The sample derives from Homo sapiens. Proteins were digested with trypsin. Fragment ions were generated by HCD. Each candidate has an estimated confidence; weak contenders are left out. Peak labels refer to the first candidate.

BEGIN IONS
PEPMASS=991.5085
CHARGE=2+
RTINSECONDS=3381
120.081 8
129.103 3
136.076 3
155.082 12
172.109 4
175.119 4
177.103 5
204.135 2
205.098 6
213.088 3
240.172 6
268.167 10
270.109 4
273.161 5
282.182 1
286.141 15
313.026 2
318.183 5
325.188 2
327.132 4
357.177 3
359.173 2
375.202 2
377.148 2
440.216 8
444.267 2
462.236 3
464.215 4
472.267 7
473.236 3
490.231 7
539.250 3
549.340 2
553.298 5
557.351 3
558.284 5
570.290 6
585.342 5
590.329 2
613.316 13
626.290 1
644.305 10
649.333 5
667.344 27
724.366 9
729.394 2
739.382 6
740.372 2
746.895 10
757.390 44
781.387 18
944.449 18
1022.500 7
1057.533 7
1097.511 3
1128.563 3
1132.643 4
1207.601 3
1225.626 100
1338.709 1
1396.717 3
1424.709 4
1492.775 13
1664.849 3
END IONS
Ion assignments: 204.135 = y2, 473.236 = y5, 570.290 = y6, 667.344 = y7, 724.366 = y8, 781.387 = y9, 944.449 = y10, 1057.533 = y11, 1128.563 = y12, 1225.626 = y13, 613.316 = y13++, 1338.709 = y14, 1492.775 = y16, 746.895 = y16++, 205.098 = b2, 318.183 = b3, 375.202 = b4, 490.231 = b5, 644.305 = b7, 757.390 = b8, 129.103 = y1-H2O, 649.333 = y7-H2O, 464.215 = y10-NH3++, 626.290 = b7-H2O, 739.382 = b8-H2O, 177.103 = a2, 462.236 = a5, 729.394 = a8, 155.082 = int PG, 213.088 = int DP, 268.167 = int PGI, 270.109 = int GDP, 282.182 = int IPA, 286.141 = int IGD, 327.132 = int GDPG, 549.340 = int PGIPAL, 120.081 = Imm-F, 136.076 = Imm-Y
Hits:
* GFIGDPGIPALYGGPPGPDGK | 0.99
PTMs: none; Chemical formula: C92H136N22O27; Calculated mass: 1980.9945 Da; Mass error: +4.0 ppm; Backbone bonds with an ion: 15 of 20; Protein: Collagen alpha-2(IV) chain (COL4A2, P08572); Position in protein: 410-430; Organism: Homo sapiens